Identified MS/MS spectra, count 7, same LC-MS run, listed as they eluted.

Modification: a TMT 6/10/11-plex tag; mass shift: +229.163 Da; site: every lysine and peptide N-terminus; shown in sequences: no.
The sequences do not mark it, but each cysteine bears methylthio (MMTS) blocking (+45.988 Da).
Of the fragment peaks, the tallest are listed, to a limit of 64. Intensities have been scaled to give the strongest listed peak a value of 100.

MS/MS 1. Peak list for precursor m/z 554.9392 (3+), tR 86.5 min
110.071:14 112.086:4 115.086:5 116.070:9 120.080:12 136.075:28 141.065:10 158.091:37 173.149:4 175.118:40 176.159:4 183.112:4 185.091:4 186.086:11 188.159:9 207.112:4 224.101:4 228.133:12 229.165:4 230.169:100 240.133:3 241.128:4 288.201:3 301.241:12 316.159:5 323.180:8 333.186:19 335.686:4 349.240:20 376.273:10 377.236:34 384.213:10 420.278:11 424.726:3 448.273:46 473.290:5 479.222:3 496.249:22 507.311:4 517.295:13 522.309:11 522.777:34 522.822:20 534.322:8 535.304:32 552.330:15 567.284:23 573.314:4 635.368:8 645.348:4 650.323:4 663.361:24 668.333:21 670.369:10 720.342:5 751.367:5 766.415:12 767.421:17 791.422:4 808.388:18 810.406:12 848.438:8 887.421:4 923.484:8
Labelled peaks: 230.169 (whole tag), 448.273 (b2), 175.118 (y1), 158.091 (y1-NH3), 377.236 (b1), 535.304 (b3), 136.075 (immonium Y), 663.361 (b4), 567.284 (y5), 496.249 (y4), 668.333 (y6), 349.240 (a1), 333.186 (y3), 808.388 (y8-CH4SO), 517.295 (b3-H2O), 120.080 (immonium F), 420.278 (a2), 186.086 (internal-QG), 848.438 (b6), 635.368 (a4), 316.159 (y3-NH3), 751.367 (y7-CH4SO), 650.323 (y6-H2O), 112.086 (immonium R-NH3), 791.422 (b5), 507.311 (a3), 645.348 (b4-H2O), 479.222 (y4-NH3)
Peptide candidates:
#1 FASQQGM[+15.9949]TAYGTR	99%
Modifications: oxidation on M7 | Matched intensity: 64% | Measured neutral mass: 1661.796 Da | Order not fixed by the main ion series: G11-T12

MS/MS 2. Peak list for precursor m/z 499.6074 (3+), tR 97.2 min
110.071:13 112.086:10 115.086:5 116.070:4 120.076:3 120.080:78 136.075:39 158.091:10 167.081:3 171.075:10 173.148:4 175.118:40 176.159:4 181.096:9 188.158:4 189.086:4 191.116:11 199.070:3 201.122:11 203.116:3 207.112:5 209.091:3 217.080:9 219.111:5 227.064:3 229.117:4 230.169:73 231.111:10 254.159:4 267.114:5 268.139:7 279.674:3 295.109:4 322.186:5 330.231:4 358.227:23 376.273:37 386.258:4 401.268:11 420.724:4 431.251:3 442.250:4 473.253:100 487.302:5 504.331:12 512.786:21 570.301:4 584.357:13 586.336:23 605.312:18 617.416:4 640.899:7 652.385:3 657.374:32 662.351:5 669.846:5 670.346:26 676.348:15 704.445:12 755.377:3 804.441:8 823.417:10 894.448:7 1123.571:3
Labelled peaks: 473.253 (b2), 120.080 (immonium F), 230.169 (whole tag), 175.118 (y1), 136.075 (immonium Y), 657.374 (b4), 586.336 (b3), 358.227 (b1), 512.786 (y8^2), 605.312 (y4-NH3), 676.348 (y5-NH3), 191.116 (internal-AF-CO), 201.122 (internal-DI-CO), 823.417 (y6-NH3), 112.086 (immonium R-NH3), 158.091 (y1-NH3), 804.441 (b5), 894.448 (y7-NH3), 219.111 (internal-AF), 330.231 (a1), 570.301 (y9^2), 442.250 (y3-NH3), 420.724 (y6^2), 229.117 (internal-DI)
Peptide candidates:
#1 QDIAFAYQRR	99%
Modifications: only the fixed ones | Matched intensity: 66% | Measured neutral mass: 1495.800 Da | Order not fixed by the main ion series: A6-R9

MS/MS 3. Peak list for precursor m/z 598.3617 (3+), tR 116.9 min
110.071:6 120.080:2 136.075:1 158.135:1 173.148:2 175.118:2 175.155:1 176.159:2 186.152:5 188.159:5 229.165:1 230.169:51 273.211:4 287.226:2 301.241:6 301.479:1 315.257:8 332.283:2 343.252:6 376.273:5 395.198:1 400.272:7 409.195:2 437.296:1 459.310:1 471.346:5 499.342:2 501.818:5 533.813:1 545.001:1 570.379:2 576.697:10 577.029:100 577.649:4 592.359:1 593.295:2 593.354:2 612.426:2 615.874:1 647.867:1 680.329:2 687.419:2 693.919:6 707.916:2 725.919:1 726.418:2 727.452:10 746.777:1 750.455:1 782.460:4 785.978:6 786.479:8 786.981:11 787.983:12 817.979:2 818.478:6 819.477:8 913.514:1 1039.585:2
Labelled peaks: 577.029 (prec-CH4SO^3), 230.169 (whole tag), 727.452 (b5), 315.257 (a1), 400.272 (b2), 343.252 (b1), 693.919 (y9-CH4SO^2), 471.346 (a3), 376.273 (y1), 501.818 (y5-CH4SO^2), 499.342 (b3), 726.418 (y9^2 M+1), 612.426 (b4), 615.874 (y7-CH4SO^2), 647.867 (y7^2), 533.813 (y5^2), 592.359 (prec-H2O^3), 913.514 (b7), 725.919 (y9^2), 459.310 (y2-CH4SO)
Peptide candidates:
#1 IGVLDEGKM[+15.9949]K	90%
Modifications: oxidation on M9 | Matched intensity: 61% | Measured neutral mass: 1792.063 Da | Order not fixed by the main ion series: E6-G7, K8-M9

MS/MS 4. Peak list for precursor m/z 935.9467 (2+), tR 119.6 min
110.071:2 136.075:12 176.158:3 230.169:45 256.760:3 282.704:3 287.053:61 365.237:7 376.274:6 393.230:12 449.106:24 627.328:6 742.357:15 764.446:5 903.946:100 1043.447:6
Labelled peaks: 903.946 (prec-CH4SO^2), 230.169 (whole tag), 742.357 (b4), 136.075 (immonium Y), 393.230 (b1), 365.237 (a1), 1043.447 (b7), 627.328 (b3), 376.274 (y1), 764.446 (y5-CH4SO)
Peptide candidates:
#1 YYADGEDAYAM[+15.9949]K	90%
Modifications: oxidation on M11 | Matched intensity: 69% | Measured neutral mass: 1869.879 Da | Order not fixed by the main ion series: Y2-A3, G5-D7, A8-M11

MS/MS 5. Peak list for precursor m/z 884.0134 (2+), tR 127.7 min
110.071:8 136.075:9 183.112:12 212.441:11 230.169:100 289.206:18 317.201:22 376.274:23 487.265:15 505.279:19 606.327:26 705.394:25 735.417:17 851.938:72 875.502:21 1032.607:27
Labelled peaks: 230.169 (whole tag), 1032.607 (b8), 606.327 (b4), 705.394 (b5), 376.274 (y1), 317.201 (b1), 875.502 (prec-NH3^2), 505.279 (b3), 289.206 (a1), 735.417 (y6), 487.265 (b3-H2O)
Peptide candidates:
#1 STSTVTLLSGGSAK	90%
Modifications: only the fixed ones | Matched intensity: 73% | Measured neutral mass: 1766.012 Da | Order not fixed by the main ion series: T2-S3, T6-L8, S9-A13

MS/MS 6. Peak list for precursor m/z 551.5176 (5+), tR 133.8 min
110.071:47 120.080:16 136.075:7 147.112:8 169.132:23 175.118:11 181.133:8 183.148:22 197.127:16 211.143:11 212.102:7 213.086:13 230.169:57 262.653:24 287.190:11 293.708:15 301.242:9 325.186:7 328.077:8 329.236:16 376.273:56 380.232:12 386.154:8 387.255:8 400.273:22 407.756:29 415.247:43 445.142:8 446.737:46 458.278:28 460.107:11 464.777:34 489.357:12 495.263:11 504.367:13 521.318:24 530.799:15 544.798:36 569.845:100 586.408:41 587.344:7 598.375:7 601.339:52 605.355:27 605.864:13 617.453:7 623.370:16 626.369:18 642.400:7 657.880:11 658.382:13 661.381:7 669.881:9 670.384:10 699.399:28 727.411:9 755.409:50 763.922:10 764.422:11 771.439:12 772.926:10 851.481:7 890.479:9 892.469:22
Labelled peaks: 569.845 (y8^2), 230.169 (whole tag), 601.339 (b9^2), 755.409 (b5), 110.071 (immonium H), 446.737 (b6^2), 544.798 (b8^2), 464.777 (y6^2), 407.756 (y5^2), 699.399 (b11-H2O^2), 521.318 (y7^2), 169.132 (internal-PV-CO), 400.273 (b2), 183.148 (internal-PL-CO), 892.469 (b6), 626.369 (b4), 329.236 (b1), 197.127 (internal-PV), 658.382 (b10^2 M+1), 380.232 (y8^3), 657.880 (b10^2), 764.422 (b12-H2O^2 M+1), 495.263 (b7^2), 211.143 (internal-PL), 175.118 (y1), 670.384 (y10^2 M+1), 763.922 (b12-H2O^2), 772.926 (b12^2), 669.881 (y10^2), 727.411 (a5), 301.242 (a1), 212.102 (internal-NP), 598.375 (a4), 325.186 (internal-PLN)
Peptide candidates:
#1 VAPEEHPVLLTEAPLNPKANR	99%
Modifications: only the fixed ones | Matched intensity: 63% | Measured neutral mass: 2752.552 Da | Order not fixed by the main ion series: P3-E4, P17-N20

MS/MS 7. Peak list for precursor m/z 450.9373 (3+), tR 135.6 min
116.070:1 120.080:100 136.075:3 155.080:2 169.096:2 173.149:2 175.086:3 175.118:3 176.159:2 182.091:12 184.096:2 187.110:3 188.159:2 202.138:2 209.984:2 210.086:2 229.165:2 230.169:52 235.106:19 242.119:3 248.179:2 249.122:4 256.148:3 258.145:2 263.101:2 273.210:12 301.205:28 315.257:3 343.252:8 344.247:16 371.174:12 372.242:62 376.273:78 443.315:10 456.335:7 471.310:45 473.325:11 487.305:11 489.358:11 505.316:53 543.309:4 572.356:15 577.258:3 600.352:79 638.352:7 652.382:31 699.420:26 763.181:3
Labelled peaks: 120.080 (immonium F), 600.352 (b4), 376.273 (y1), 372.242 (b2), 505.316 (y2), 230.169 (whole tag), 471.310 (b3), 652.382 (y3), 301.205 (b1), 699.420 (b5), 344.247 (a2), 572.356 (a4), 273.210 (a1), 487.305 (y2-H2O), 443.315 (a3)
Peptide candidates:
#1 AAVEVFEK	99%
Modifications: only the fixed ones | Matched intensity: 81% | Measured neutral mass: 1349.790 Da | Order not fixed by the main ion series: none

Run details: Species listed for the study: Mus musculus and Rattus norvegicus. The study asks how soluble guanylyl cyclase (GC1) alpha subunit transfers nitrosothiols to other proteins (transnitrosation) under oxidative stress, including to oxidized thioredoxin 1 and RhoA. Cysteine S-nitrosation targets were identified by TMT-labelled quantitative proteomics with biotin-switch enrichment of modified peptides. The digesting enzyme was trypsin. Instrument used: Q Exactive HF.